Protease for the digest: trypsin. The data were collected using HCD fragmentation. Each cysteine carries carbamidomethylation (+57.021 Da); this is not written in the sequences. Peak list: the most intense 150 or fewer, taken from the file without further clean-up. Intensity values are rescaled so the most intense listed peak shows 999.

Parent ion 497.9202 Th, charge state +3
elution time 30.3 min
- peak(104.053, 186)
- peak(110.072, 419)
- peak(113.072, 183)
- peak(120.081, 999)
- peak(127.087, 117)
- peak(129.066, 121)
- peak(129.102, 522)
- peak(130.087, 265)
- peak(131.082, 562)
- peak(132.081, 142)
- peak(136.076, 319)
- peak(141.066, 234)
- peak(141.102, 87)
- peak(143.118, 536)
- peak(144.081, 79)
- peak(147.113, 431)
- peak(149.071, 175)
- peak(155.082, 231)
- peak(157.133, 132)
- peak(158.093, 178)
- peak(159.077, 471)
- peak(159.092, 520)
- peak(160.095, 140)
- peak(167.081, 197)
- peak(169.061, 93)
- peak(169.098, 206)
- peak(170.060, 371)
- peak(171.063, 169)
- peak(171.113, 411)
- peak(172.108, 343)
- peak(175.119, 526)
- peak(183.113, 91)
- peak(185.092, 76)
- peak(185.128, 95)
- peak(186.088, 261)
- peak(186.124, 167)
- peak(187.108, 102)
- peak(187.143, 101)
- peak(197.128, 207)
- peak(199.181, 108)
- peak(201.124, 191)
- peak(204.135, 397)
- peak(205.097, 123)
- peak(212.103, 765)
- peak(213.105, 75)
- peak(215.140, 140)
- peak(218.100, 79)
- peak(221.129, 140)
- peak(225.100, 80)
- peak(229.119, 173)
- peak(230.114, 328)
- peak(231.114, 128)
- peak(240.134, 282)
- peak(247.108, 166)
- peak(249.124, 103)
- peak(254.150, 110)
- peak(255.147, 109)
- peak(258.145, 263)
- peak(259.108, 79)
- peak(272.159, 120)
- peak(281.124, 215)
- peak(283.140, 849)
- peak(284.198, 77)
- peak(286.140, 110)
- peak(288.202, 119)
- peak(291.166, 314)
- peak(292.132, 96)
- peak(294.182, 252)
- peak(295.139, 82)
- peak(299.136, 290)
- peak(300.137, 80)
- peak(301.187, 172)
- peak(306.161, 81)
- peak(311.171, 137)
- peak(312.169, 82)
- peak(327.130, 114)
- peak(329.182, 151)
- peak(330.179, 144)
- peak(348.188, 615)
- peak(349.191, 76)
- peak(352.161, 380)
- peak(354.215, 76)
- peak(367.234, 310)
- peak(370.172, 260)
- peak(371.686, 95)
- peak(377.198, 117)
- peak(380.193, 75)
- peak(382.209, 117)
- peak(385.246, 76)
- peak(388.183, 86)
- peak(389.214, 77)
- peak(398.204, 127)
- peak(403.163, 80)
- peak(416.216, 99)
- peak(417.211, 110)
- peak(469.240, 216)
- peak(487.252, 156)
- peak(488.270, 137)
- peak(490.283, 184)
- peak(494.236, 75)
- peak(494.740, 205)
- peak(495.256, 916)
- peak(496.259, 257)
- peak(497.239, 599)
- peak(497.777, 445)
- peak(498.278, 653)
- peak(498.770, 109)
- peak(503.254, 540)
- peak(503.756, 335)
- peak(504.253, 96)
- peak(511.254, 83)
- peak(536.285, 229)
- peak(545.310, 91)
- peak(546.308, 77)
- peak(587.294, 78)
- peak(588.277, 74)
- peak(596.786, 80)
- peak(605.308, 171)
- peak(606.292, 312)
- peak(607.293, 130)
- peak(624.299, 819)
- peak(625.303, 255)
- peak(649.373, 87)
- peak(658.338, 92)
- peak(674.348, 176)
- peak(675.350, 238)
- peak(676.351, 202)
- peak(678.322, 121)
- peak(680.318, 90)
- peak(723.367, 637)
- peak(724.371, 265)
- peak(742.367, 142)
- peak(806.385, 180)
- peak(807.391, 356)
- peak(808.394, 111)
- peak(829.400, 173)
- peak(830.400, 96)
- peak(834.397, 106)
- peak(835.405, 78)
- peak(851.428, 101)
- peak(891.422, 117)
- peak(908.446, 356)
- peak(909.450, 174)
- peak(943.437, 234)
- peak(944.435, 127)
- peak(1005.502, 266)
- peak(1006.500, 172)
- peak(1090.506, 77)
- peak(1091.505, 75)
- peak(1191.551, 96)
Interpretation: ASAVSAPGQVEFGSGK
Posterior probability: 99%
Chemical formula: C64H102N18O23
Calculated mass: 1490.7365 Da
Precursor error: +1.5 ppm
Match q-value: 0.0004
Termini: one end was not made by the enzyme
Stretches of unproven order: A1-S2
Peak labels: imm. F 120.081, int(PG-CO) 127.087, y1-H2O 129.102, y1-NH3 130.087, a2 131.082, b2-H2O 141.066, int(AP-CO) 141.102, int(AV-CO) 143.118, y1 147.113, int(PG) 155.082, int(GQ-CO) 158.093, b2 159.077, int(AP) 169.098, int(AV) 171.113, int(GQ) 186.088, y2-H2O 186.124, y2-NH3 187.108, int(VE-CO) 201.124, y2 204.135, int(FG) 205.097, b3-H2O 212.103, b3-H2O iso1 213.105, int(VE) 229.119, b3 230.114, int(SAV-H2O) 240.134, int(SAV) 258.145, int(PGQ) 283.140, y3 291.166, int(FGS) 292.132, a4 301.187, b4-H2O 311.171, b4 329.182, y4-H2O 330.179, y4 348.188, y4 iso1 349.191, int(PGQV) 382.209, b5-H2O 398.204, b5 416.216, y8-H2O²⁺ 417.211, b6-H2O 469.240, b6 487.252, y10-NH3²⁺ 494.740, y5 495.256, y5 iso1 496.259, y10²⁺ 503.254, y10²⁺ iso1 503.756, int(PGQVE) 511.254, y6-H2O 606.292, y6-H2O iso1 607.293, y6 624.299, y6 iso1 625.303, y14-H2O²⁺ 658.338, y7 723.367, y7 iso1 724.371, y8-NH3 834.397, y8-NH3 iso1 835.405, y8 851.428, y9-NH3 891.422, y9 908.446, y9 iso1 909.450, y10 1005.502, y10 iso1 1006.500